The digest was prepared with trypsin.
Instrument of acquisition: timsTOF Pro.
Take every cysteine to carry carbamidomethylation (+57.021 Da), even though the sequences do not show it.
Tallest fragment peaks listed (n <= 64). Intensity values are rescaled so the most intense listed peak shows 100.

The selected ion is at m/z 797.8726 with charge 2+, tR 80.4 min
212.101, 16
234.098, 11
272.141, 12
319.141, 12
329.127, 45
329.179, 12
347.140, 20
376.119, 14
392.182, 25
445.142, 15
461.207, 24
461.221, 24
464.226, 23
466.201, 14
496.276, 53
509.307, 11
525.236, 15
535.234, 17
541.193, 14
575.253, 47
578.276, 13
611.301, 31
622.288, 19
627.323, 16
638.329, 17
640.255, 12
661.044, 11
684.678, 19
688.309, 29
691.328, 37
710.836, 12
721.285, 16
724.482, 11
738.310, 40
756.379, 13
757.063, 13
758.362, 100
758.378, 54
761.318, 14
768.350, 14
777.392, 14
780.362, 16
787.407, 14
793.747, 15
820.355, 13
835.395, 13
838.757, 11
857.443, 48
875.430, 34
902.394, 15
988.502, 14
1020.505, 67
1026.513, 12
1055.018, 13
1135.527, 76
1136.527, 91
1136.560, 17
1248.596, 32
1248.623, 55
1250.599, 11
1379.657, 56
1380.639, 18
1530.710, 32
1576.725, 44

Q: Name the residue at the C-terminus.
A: K, that is, lysine.

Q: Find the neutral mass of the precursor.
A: M = (m/z − 1.00728) × 2 = 1593.731 Da.

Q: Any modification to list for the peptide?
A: No, none.

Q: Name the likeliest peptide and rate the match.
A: NTMLDYVFDYVSK, probability 99%

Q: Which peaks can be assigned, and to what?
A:
- 1136.53: y9 13C
- 1135.53: y9
- 1020.51: y8
- 1379.66: y11
- 1248.62: y10
- 758.38: y6
- 496.28: y4
- 857.44: y7
- 575.25: b5
- 329.13: b3-H2O
- 738.31: b6
- 611.30: y5
- 392.18: internal LDY
- 461.21: internal TMLD
- 347.14: b3
- 721.29: b6-NH3
- 525.24: internal DYVF
- 820.36: b7-NH3
- 319.14: a3

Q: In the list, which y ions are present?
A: y4, y5, y6, y7, y8, y9, y10 and y11.